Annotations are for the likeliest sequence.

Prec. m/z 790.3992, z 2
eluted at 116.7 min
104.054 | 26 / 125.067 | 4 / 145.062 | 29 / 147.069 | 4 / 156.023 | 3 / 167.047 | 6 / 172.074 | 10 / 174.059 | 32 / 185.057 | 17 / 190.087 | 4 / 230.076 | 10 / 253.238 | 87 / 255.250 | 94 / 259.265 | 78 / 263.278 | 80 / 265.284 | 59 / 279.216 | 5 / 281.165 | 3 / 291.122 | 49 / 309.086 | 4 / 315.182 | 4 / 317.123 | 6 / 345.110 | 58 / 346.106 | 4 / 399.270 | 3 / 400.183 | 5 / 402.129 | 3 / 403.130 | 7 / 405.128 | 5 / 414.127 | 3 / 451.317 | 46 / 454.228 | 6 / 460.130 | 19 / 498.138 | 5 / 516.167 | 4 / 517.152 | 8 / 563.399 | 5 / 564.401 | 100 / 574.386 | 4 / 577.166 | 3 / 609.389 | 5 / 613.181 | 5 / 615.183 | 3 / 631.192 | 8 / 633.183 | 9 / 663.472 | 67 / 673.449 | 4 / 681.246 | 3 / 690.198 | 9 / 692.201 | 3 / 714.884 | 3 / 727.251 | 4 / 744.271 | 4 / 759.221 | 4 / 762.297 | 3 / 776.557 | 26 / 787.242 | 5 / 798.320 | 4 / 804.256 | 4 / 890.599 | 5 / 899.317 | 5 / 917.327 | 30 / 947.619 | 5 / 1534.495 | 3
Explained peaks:
y1 +K[TMTpro]: 451.317
y2 +I: 564.401
y3 +V: 663.472
y4 +L: 776.557
y5 +N: 890.599
y6 +G: 947.619
b1 +[Acetyl]-M: 174.059
b3 +DG: 346.106
b4 +G: 403.130
b6 +DD: 633.183
b7 +G: 690.198
b8 +N: 804.256
b9 +L: 917.327
b6-H2O: 615.183
b9-H2O: 899.317
internal-DGG: 230.076
internal-DGNL: 400.183
imm M: 104.054
First choice: [Acetyl]-MDGGDDGNLVIK[TMTpro] [near certain, 99%]
Chemical formula: C60[13C]7H111N15[15N]2O24S; Precursor mass error: -2.9 ppm; Explained intensity: 35%

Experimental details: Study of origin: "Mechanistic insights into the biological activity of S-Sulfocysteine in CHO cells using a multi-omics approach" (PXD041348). The material is from Cricetulus griseus. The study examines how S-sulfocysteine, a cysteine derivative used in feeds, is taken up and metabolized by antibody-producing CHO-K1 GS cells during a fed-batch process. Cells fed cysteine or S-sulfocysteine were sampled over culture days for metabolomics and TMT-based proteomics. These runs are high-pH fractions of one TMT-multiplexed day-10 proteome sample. The sample: run type: fraction series; strain: CHO-K1 GS; material: cells; extract: tryptic peptides, high pH reversed-phase fraction; fraction: fraction 1. Enzymatic digestion was performed using trypsin. Instrument | timsTOF Pro.